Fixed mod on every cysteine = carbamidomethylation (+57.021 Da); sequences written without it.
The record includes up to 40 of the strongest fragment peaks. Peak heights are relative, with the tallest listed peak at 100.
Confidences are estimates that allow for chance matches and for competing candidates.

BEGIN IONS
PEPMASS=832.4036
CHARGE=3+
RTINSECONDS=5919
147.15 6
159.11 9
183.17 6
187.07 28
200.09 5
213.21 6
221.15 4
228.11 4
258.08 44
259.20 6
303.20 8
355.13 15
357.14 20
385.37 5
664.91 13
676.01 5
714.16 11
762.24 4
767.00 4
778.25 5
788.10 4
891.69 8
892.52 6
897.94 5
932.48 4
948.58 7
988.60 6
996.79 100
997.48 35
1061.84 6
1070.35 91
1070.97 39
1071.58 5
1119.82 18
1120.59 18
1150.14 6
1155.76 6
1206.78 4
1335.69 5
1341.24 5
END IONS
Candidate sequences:
1. DAAVFPIQVEFSRETEEEDGVK - 0.90
PTMs: none
Elemental formula: C109H167N27O40
Precursor mass error: +1.0 ppm
Share of listed intensity explained: 60%
Protein match: Hypoxia up-regulated protein 1 (hyou1, Q7ZUW2)
Protein positions: 429-450
Species: Danio rerio
Annotation: 147.15: y1; 303.20: y3; 891.69: y15++; 996.79: y17++; 664.91: y17+++; 1070.35: y18++; 1119.82: y19++; 187.07: b2; 258.08: b3; 357.14: b4; 228.11: y2-H2O; 159.11: a2

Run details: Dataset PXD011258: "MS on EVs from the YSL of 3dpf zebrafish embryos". Biological source: Danio rerio. Experimental condition: material: extracellular vesicles. Protease for the digest: trypsin. The mass spectrometer used was LTQ Orbitrap, with HCD as the fragmentation method. Low-resolution MS/MS; allow 0.5 m/z on fragment masses.